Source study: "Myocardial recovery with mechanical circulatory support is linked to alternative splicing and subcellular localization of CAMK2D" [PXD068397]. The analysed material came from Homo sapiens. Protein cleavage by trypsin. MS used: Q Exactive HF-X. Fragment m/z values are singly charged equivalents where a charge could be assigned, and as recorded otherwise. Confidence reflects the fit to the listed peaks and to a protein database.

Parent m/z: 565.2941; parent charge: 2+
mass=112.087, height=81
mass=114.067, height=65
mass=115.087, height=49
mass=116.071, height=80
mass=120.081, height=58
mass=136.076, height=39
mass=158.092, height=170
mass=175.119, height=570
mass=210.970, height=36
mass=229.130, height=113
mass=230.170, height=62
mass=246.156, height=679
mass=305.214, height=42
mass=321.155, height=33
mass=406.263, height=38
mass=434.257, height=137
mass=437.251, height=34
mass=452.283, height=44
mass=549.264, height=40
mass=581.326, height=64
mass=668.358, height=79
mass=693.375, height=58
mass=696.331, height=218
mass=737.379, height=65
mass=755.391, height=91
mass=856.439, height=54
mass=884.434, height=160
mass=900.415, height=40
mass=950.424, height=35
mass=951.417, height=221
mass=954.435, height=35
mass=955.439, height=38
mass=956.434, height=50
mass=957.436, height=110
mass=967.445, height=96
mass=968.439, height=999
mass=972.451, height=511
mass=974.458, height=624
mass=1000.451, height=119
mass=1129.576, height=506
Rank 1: [TMTpro]-EFSSEAR (confident)
Precursor mass error: +0.0 ppm
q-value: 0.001
Species: Homo sapiens
Precursor neutral mass: 1128.574 Da
Peak labels:
mass=112.087, height=81 imm R-NH3
mass=114.067, height=65 ?
mass=115.087, height=49 ?
mass=116.071, height=80 ?
mass=120.081, height=58 imm F
mass=136.076, height=39 ?
mass=158.092, height=170 y1-NH3+
mass=175.119, height=570 y1+
mass=210.970, height=36 ?
mass=229.130, height=113 y2-NH3+
mass=230.170, height=62 ?
mass=246.156, height=679 y2+
mass=305.214, height=42 cleaved tag
mass=321.155, height=33 ?
mass=406.263, height=38 a1+
mass=434.257, height=137 b1+
mass=437.251, height=34 ?
mass=452.283, height=44 ?
mass=549.264, height=40 y5+
mass=581.326, height=64 b2+
mass=668.358, height=79 b3+
mass=693.375, height=58 ?
mass=696.331, height=218 y6+
mass=737.379, height=65 b4-H2O+
mass=755.391, height=91 b4+
mass=856.439, height=54 a5+
mass=884.434, height=160 b5+
mass=900.415, height=40 ?
mass=950.424, height=35 ?
mass=951.417, height=221 ?
mass=954.435, height=35 ?
mass=955.439, height=38 ?
mass=956.434, height=50 ?
mass=957.436, height=110 ?
mass=967.445, height=96 ?
mass=968.439, height=999 ?
mass=972.451, height=511 ?
mass=974.458, height=624 ?
mass=1000.451, height=119 ?
mass=1129.576, height=506 parent+